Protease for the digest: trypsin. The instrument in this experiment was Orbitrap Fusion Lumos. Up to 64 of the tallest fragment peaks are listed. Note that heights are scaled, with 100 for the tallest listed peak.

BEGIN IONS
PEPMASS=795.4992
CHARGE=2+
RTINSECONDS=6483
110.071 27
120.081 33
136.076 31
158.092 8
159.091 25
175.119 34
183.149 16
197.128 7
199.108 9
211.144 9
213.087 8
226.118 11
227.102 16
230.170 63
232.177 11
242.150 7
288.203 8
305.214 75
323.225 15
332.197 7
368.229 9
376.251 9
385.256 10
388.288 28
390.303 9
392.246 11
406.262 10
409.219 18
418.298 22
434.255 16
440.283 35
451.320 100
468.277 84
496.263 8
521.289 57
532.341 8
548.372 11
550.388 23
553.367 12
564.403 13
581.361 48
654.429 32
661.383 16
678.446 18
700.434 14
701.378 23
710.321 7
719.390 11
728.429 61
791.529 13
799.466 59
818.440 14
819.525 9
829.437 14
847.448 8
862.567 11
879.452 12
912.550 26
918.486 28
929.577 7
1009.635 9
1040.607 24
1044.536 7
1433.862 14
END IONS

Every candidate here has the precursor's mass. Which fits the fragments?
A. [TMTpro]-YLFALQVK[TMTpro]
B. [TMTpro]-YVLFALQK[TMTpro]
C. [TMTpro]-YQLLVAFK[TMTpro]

A - [TMTpro]-YLFALQVK[TMTpro]. Ion matches (b and y): 12 for A, 2 for B and 2 for C.

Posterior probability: 99%
Assigned peaks:
mz,ion
120.081,immonium F
136.076,immonium Y
242.150,int(LQ)
305.214,cleaved tag
332.197,int(LFA)
440.283,a1
451.320,y1
468.277,b1
550.388,y2
553.367,a2
581.361,b2
678.446,y3
700.434,a3
728.429,b3
791.529,y4
799.466,b4
862.567,y5
912.550,b5
1009.635,y6
1040.607,b6